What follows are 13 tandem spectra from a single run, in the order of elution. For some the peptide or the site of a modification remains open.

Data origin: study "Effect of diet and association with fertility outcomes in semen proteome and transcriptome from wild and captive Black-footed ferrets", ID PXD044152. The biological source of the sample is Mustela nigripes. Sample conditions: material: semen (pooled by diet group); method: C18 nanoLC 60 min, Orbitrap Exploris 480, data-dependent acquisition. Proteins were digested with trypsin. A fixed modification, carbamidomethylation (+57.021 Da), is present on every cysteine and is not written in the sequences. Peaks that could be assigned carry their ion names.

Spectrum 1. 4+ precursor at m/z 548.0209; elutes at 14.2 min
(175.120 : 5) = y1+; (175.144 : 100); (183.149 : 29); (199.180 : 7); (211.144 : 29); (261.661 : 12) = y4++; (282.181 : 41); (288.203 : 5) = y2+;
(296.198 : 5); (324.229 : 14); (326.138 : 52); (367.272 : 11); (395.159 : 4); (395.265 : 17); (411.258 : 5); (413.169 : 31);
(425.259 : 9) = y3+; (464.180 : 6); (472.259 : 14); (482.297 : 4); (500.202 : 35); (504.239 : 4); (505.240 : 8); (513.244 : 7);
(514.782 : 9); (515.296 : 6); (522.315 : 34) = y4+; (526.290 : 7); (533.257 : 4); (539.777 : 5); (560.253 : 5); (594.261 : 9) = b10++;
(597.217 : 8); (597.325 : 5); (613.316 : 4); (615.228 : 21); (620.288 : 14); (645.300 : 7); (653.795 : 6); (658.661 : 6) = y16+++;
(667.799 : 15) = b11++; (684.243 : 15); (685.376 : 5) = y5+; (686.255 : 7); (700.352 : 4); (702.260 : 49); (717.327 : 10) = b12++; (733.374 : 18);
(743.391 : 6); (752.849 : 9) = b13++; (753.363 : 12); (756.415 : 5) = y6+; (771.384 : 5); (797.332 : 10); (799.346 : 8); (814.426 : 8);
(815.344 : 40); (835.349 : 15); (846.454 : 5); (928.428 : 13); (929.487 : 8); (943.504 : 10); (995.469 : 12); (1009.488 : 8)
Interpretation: SQHGEHERPEFVAYPHLR
Est. probability: 90%
Other possibilities: n/a
Formula: C97H141N31O28
Precursor mass error: -0.8 ppm
Measured neutral mass: 2188.054 Da

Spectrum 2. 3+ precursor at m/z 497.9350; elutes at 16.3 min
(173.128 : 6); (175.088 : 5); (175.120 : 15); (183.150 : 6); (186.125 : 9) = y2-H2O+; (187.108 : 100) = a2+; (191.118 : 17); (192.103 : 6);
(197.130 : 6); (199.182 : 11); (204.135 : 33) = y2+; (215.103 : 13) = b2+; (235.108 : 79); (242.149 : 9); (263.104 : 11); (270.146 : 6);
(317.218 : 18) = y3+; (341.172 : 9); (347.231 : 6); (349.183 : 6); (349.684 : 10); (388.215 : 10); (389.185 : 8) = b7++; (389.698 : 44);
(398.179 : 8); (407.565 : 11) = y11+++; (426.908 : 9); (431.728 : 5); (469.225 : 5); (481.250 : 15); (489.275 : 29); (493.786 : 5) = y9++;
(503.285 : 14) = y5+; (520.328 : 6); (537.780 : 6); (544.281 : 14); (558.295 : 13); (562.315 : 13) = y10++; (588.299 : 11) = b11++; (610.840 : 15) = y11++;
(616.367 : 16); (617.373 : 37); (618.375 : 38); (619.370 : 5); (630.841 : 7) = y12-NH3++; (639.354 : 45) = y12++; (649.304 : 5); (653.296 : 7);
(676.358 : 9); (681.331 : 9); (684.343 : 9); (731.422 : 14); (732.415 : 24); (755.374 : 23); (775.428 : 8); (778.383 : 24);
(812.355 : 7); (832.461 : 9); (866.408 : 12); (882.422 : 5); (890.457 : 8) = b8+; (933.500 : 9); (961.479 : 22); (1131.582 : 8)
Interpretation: DVGPHRDLVGELGK
Est. probability: 99%
Other possibilities: n/a
Formula: C64H106N20O21
Precursor mass error: -0.6 ppm
Measured neutral mass: 1490.783 Da

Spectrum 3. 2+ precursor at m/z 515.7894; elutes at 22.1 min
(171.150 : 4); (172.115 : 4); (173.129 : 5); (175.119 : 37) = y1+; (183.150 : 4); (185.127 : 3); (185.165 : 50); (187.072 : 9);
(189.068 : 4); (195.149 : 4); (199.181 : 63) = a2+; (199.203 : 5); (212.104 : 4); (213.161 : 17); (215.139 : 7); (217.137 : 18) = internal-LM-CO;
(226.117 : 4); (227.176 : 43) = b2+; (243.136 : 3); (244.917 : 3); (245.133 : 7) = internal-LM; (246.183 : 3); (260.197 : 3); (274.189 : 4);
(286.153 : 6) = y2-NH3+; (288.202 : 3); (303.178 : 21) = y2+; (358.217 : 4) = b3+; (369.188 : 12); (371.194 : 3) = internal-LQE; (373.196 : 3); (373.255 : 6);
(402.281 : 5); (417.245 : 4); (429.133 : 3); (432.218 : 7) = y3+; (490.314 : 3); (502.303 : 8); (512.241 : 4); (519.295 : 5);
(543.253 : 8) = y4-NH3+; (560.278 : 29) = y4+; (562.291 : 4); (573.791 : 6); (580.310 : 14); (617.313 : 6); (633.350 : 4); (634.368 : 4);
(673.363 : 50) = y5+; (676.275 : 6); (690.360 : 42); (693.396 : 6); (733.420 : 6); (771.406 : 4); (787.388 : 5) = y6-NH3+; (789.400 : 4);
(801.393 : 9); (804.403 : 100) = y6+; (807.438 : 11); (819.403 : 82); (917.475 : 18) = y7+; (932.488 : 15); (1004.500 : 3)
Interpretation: LLMLQEQR
Est. probability: 99%
Other possibilities: n/a
Formula: C44H79N13O13S
Precursor mass error: +0.1 ppm
Measured neutral mass: 1029.564 Da

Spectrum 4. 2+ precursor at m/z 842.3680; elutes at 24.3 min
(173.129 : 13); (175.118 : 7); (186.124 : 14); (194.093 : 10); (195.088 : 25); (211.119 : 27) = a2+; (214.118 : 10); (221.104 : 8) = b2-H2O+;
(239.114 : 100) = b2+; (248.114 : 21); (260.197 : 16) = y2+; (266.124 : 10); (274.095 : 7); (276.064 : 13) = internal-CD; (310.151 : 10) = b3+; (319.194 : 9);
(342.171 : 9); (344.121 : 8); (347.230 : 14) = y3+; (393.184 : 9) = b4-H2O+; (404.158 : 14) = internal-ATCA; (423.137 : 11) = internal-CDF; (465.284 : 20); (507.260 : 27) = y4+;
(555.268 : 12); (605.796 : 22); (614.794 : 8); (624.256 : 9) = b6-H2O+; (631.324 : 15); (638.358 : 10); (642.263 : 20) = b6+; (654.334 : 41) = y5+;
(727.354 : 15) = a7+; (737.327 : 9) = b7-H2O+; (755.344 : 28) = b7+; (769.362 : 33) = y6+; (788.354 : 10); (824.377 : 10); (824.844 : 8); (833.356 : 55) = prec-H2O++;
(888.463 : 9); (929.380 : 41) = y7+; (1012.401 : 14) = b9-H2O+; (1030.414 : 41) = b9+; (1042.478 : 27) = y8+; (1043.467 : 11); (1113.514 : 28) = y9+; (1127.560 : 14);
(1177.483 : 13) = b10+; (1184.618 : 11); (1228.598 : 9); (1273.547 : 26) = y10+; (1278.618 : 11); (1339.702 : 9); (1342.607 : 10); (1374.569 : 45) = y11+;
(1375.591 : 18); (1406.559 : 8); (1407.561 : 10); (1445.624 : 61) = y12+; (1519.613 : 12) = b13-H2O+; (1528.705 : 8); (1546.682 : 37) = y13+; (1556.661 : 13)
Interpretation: HTATCALCDFCSLK
Est. probability: 99%
Other possibilities: n/a
Formula: C69H110N20O23S3
Precursor mass error: -0.0 ppm
Measured neutral mass: 1682.721 Da

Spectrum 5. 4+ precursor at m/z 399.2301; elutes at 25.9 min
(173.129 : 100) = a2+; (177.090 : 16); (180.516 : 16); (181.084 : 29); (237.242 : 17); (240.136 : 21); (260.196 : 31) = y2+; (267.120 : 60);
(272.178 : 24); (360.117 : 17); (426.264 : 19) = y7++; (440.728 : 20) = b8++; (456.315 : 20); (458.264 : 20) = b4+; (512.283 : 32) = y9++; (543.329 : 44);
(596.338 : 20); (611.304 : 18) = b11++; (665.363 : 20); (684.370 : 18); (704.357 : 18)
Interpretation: SIKELGDHVQNLIK
Est. probability: 90%
Other possibilities: n/a
Formula: C70H120N20O22
Precursor mass error: +1.7 ppm
Measured neutral mass: 1592.891 Da

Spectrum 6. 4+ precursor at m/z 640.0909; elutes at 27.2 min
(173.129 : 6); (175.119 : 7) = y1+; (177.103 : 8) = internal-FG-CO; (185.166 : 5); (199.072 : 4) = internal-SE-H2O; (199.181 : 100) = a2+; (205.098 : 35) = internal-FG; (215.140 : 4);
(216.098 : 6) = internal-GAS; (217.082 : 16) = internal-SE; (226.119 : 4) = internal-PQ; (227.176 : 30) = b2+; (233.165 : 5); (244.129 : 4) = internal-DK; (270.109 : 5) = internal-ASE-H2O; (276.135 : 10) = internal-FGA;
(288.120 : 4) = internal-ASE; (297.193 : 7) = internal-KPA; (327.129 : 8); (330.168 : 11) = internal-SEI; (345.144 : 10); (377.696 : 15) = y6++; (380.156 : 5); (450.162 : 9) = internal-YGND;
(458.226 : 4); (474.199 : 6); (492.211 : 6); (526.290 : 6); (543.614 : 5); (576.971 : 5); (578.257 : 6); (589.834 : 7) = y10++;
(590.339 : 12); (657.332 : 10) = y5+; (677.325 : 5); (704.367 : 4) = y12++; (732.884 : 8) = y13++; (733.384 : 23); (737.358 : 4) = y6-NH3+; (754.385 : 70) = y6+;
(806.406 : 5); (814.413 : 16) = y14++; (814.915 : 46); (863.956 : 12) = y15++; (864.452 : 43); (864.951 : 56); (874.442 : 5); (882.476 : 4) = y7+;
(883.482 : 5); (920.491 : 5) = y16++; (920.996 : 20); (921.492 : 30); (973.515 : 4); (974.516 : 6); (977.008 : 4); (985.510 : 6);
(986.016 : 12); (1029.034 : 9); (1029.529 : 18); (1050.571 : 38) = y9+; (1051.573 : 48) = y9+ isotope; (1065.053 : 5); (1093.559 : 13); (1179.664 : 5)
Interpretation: LIFGASEIVYGNDKPAKPPQQER
Est. probability: 99%
Other possibilities: n/a
Formula: C115H181N31O35
Precursor mass error: +0.3 ppm
Measured neutral mass: 2556.334 Da

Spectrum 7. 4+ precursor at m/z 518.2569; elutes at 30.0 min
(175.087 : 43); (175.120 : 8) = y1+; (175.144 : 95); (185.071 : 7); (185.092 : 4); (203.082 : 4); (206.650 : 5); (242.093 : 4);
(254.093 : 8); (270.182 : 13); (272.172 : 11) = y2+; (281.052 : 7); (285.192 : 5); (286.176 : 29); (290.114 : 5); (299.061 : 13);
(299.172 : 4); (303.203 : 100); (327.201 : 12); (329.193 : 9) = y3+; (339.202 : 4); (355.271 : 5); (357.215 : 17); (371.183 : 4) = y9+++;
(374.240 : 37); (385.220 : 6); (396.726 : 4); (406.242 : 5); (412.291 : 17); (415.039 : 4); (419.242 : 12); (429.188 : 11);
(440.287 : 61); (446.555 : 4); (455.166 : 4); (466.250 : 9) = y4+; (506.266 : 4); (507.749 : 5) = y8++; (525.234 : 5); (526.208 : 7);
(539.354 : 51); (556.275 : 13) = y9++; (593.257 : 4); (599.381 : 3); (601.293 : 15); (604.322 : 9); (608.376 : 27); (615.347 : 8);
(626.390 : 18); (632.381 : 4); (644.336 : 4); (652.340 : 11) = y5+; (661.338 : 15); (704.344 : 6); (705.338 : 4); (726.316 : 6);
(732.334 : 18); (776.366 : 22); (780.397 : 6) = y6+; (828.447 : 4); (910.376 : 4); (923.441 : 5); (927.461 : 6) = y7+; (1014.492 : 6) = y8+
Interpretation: LRNSEMIDPSFQWHGPR
Est. probability: 90%
Other possibilities: n/a
Formula: C91H136N28O26S
Precursor mass error: +4.0 ppm
Measured neutral mass: 2068.998 Da

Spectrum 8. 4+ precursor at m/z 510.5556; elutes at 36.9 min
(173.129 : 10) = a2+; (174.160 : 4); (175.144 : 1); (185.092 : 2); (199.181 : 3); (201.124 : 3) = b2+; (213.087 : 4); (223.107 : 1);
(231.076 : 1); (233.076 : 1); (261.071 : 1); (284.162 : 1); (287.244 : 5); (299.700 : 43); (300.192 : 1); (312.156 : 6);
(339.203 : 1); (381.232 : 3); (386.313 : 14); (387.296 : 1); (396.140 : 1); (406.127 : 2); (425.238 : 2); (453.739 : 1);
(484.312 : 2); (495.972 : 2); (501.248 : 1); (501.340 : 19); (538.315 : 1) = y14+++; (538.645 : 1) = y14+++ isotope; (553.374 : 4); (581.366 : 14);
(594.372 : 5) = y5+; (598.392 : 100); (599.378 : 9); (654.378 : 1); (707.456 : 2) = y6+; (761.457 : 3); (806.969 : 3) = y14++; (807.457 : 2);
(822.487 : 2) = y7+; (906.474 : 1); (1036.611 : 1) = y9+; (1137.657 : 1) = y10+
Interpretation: SLIIPLQHTTLDLPRPPK
Est. probability: 90%
Other possibilities: n/a
Formula: C94H159N25O25
Precursor mass error: -0.3 ppm
Measured neutral mass: 2038.193 Da

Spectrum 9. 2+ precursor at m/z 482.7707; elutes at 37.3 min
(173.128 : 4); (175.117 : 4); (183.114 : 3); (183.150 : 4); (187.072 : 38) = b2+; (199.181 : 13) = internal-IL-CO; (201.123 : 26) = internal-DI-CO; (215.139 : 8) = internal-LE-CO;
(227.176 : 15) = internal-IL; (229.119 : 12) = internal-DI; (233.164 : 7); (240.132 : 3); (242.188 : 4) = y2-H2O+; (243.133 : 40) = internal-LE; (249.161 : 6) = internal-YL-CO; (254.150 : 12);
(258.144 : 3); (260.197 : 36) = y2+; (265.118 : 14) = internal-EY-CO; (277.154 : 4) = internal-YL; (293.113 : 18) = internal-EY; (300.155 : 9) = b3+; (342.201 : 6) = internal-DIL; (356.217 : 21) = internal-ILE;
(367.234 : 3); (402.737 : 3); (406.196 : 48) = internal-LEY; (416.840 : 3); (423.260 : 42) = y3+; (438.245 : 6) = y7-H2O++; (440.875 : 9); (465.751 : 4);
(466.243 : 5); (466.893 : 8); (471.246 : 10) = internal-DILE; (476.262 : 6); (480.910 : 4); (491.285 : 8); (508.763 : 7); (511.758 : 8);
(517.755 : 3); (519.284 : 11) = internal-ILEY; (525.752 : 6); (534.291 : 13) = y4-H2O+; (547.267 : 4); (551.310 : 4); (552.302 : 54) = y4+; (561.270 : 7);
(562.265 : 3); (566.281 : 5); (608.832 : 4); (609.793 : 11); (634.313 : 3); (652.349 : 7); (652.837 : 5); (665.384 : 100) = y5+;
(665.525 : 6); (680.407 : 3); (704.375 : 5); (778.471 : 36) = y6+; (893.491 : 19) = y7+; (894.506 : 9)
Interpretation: ADILEYLK
Est. probability: 99%
Other possibilities: n/a
Formula: C45H73N9O14
Precursor mass error: -0.9 ppm
Measured neutral mass: 963.527 Da

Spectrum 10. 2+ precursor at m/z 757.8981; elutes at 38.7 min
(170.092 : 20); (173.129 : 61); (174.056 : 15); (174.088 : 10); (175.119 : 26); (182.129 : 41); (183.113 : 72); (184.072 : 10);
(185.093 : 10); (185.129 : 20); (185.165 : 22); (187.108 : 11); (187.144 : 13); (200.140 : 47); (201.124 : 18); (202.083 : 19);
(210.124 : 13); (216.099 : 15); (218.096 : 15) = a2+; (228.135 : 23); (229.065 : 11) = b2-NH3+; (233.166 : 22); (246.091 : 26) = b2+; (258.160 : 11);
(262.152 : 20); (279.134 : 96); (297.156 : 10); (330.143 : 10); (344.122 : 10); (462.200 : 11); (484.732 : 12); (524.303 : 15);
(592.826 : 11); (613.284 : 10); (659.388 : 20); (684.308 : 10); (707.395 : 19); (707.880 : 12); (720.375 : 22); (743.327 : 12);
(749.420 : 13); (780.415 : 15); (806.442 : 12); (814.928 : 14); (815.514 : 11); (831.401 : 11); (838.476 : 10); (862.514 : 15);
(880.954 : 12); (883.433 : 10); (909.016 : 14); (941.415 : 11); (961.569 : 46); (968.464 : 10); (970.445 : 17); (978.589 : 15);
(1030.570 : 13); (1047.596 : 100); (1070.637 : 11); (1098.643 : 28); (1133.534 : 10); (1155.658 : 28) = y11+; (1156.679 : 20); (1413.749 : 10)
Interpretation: NMNPEDTAVILGLK
Est. probability: 60%
Other possibilities: n/a
Measured neutral mass: 1513.782 Da

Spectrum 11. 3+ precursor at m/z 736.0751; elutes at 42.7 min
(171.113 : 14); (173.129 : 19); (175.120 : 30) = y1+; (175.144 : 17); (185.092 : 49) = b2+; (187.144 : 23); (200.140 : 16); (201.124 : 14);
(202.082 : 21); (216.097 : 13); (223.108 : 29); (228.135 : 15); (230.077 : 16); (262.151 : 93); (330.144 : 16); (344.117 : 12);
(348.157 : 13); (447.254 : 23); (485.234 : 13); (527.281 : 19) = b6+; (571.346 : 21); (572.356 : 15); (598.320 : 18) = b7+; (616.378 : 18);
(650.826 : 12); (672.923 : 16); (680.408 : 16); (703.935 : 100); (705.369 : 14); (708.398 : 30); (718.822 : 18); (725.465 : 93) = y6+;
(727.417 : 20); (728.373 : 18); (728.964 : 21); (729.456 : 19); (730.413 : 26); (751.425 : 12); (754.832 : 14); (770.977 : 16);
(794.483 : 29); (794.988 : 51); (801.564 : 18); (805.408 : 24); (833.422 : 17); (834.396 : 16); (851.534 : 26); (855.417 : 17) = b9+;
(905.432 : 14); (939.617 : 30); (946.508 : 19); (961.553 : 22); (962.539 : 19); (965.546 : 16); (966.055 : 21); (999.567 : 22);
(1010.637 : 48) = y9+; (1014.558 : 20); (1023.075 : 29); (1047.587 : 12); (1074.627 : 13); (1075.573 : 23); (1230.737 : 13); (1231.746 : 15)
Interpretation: SPSAALAEQNQVATLPVQLLR
Est. probability: 90%
Other possibilities: n/a
Formula: C96H164N28O31
Precursor mass error: -3.7 ppm
Measured neutral mass: 2205.203 Da

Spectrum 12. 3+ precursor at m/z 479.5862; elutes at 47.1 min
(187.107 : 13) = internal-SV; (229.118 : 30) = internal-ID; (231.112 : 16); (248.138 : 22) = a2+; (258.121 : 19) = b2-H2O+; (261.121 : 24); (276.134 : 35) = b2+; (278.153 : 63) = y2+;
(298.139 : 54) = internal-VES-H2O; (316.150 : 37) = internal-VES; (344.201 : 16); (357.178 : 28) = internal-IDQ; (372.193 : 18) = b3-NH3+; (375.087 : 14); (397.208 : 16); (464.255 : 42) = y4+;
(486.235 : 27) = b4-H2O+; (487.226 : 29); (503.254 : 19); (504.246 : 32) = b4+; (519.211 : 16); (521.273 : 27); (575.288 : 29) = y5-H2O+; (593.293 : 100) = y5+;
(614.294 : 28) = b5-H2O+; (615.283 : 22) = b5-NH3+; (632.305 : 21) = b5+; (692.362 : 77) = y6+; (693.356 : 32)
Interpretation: QFIDQLVESVMK
Est. probability: 99%
Other possibilities: n/a
Formula: C64H105N15O20S
Precursor mass error: -0.9 ppm
Measured neutral mass: 1435.737 Da

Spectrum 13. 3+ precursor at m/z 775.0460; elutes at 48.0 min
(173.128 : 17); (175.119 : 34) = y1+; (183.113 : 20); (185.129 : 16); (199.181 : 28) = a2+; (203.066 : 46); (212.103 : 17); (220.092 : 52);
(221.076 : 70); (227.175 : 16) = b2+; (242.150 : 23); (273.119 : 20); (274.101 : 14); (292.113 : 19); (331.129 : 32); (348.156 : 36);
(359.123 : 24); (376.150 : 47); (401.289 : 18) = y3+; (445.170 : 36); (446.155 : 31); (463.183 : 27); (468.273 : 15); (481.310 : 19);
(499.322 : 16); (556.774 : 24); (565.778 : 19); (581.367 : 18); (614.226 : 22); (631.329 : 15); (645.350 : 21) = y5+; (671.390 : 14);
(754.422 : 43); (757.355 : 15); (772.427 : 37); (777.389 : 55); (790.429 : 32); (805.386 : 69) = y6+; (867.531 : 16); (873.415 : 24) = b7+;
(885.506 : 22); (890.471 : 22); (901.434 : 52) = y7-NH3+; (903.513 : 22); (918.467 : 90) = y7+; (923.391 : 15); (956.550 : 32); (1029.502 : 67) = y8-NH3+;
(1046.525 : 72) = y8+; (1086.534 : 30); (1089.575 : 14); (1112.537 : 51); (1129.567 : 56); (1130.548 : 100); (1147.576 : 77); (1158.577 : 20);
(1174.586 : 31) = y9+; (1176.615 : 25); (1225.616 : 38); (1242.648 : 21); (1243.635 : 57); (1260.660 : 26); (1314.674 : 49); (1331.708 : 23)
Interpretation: ILQMEEEYIQQLCEDIIR
Est. probability: 99%
Other possibilities: n/a
Formula: C100H163N25O34S2
Precursor mass error: -3.2 ppm
Measured neutral mass: 2322.116 Da